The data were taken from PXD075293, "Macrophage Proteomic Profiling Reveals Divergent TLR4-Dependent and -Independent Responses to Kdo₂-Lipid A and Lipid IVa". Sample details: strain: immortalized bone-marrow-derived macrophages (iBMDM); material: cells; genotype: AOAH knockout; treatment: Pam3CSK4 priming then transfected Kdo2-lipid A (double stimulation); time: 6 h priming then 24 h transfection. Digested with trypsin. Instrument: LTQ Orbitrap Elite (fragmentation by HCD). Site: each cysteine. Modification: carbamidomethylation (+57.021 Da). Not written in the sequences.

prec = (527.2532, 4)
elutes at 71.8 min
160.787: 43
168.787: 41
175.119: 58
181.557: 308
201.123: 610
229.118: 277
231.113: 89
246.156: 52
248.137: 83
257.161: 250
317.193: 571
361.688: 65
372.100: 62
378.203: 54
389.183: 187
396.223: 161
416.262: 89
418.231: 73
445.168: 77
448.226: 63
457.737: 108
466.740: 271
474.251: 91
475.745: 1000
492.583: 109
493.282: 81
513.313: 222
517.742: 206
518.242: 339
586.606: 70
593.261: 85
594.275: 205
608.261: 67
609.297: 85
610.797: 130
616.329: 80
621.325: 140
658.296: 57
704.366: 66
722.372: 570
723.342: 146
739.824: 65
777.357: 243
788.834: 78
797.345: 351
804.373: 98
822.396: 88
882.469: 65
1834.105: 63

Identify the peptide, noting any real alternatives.
KFFDANYDGKEYDPVAAR
Chance of being right: 99%

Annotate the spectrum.
175.12 y1
246.16 y2
317.19 y3
416.26 y4
513.31 y5
257.16 y5^2+
610.80 y11^2+
609.30 b5
723.34 b6
658.30 b11^2+
739.82 b12^2+
797.35 b13^2+
788.83 b13-NH3^2+

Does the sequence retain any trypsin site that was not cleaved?
2: after K1 and K10.

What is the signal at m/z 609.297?
m/z 609.297 represents b5, namely the first 5 residues (KFFDA), charge 1+.